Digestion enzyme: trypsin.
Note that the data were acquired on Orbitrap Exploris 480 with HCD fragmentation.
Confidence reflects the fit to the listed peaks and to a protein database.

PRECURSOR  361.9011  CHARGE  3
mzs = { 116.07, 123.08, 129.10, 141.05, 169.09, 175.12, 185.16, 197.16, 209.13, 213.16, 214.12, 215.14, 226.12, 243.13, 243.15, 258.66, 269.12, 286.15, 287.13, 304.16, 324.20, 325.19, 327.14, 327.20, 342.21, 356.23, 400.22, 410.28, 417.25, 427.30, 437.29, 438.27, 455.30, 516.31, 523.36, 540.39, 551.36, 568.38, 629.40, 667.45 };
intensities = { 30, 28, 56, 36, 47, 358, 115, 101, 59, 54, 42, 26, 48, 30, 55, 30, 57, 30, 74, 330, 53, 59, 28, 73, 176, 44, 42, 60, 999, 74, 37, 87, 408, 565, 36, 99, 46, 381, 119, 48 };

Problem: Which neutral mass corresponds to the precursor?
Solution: It is 1082.681 Da, since (m/z − 1.00728) × 3 gives that value.

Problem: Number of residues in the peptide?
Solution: Length: 9 residues.

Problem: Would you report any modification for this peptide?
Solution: No modification to report.

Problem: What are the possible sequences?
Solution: KNVLLVIER
Match confidence: confident, 99%
Could also be: nothing close

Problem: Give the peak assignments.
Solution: y1 = 175.12 | int. VL-CO = 185.16 | y3++ = 209.13 | int. VL = 213.16 | int. NV = 214.12 | b2-NH3 = 226.12 | b2 = 243.15 | y4++ = 258.66 | y2-H2O = 286.15 | y2-NH3 = 287.13 | y2 = 304.16 | b3-H2O = 324.20 | b3-NH3 = 325.19 | int. NVL = 327.20 | b3 = 342.21 | prec-NH3+++ = 356.23 | y3-NH3 = 400.22 | y3 = 417.25 | a4 = 427.30 | b4-H2O = 437.29 | b4-NH3 = 438.27 | b4 = 455.30 | y4 = 516.31 | a5 = 540.39 | b5-NH3 = 551.36 | b5 = 568.38 | y5 = 629.40 | b6 = 667.45